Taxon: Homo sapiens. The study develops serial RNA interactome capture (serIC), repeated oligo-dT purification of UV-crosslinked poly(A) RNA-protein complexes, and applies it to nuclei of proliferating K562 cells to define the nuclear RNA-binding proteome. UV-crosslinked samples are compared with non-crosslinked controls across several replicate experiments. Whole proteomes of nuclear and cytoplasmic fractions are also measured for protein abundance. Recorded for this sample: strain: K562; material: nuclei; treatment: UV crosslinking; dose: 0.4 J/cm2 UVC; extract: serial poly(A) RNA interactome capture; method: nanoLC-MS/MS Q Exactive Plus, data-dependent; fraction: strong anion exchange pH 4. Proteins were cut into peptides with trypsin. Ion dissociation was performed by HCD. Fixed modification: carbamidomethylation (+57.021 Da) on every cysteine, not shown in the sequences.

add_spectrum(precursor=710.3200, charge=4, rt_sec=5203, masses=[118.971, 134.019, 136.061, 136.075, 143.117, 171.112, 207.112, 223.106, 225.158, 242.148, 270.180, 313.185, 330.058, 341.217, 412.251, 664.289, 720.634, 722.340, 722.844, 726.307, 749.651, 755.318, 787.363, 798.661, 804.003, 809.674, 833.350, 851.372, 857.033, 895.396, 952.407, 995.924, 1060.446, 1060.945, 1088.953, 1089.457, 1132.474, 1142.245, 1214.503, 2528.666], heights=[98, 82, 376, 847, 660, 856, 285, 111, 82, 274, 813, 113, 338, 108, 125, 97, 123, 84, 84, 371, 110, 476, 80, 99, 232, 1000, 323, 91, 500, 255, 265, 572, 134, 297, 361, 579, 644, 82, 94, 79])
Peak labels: imm(Y) (136.08) | a2 (143.12) | b2 (171.11) | int VAA (242.15) | b3 (270.18) | b4 (341.22) | b5 (412.25) | y17^3 (664.29) | y12^2 (722.34) | y12^2 isotope (722.84) | y19^3 (726.31) | y20^3 (755.32) | y21^3 (809.67) | y22^3 (833.35) | y14^2 (851.37) | y23^3 (857.03) | y16^2 (952.41) | y17^2 (995.92) | y18^2 (1060.45) | y18^2 isotope (1060.95) | y19^2 (1088.95) | y19^2 isotope (1089.46) | y20^2 (1132.47)
Proposed peptides:
#1 GLVAAYSGESDSEEEQERGGPEREEK (very likely, 90%)
Molecular formula: C115H180N34O50 | Precursor mass error: -2.8 ppm | Bond coverage: 11 of 25 | Neutral mass: 2837.251 Da